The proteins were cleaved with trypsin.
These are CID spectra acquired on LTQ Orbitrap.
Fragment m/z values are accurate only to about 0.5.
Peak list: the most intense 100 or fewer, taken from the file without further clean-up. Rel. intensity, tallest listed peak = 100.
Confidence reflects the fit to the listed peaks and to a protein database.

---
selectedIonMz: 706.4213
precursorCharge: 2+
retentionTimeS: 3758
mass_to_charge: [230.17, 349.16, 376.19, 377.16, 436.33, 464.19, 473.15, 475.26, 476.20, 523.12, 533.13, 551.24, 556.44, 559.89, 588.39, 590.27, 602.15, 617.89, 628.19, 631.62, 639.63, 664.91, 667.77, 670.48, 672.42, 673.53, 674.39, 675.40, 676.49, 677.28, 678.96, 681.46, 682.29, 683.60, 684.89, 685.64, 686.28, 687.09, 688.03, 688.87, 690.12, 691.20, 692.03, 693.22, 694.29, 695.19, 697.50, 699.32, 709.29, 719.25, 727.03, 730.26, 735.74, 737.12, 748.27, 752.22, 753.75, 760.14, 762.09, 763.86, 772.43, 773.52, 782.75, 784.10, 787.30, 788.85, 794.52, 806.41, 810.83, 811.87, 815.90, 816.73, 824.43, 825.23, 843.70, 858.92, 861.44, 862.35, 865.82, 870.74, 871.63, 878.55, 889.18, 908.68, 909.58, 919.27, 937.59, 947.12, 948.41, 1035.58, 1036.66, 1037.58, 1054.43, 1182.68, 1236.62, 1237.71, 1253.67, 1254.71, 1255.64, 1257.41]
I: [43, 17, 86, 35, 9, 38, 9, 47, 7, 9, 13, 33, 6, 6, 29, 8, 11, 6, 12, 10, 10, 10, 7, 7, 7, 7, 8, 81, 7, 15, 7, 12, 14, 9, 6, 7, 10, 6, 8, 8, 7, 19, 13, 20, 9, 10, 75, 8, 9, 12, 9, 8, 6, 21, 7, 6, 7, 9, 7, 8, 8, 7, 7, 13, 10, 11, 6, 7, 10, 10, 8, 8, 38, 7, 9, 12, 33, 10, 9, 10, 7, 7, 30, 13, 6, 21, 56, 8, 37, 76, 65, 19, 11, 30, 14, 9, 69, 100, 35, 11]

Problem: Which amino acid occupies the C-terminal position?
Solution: Lysine, K.

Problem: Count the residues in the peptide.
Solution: A total of 8 residues.

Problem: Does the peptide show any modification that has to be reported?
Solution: Yes - a TMT 6/10/11-plex tag on the N-terminus and a TMT 6/10/11-plex tag on K8.

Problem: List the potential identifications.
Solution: {"[+229.1629]-FSSWSLVK[+229.1629]": "secure"}

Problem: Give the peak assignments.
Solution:
ion	m/z
a(1)	349.16
y(1)	376.19
a(2)	436.33
b(2)	464.19
y(2)	475.26
y(2)+i	476.20
b(3)-18	533.13
b(3)	551.24
y(3)	588.39
y(4)	675.40
y(4)+i	676.49
prec-18(2+)	697.50
a(4)	709.29
b(4)-18	719.25
b(5)-18	806.41
b(5)	824.43
y(5)	861.44
y(5)+i	862.35
y(6)	948.41
y(7)	1035.58